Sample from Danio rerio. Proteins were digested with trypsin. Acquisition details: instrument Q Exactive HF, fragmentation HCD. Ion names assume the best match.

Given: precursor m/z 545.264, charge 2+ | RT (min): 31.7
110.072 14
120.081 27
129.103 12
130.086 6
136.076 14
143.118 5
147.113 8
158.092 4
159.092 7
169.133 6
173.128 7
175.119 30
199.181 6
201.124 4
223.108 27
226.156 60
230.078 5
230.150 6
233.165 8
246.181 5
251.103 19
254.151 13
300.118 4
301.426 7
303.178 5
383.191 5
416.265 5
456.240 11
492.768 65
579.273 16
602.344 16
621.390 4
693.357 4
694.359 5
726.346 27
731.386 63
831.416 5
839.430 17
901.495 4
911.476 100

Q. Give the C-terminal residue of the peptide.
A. Residue: arginine (R).

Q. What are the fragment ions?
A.
175.12: y1
579.27: y5
726.35: y6
839.43: y7
251.10: b2
158.09: y1-NH3
223.11: a2
120.08: F immonium
136.08: Y immonium

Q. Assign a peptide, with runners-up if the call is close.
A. SYLFTESSR - 0.99

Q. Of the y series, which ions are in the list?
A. y1, y5, y6 and y7.

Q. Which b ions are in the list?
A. b2.

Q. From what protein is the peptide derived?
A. Carboxylic ester hydrolase (cel.1, Q7SXC0), residues 431 to 439.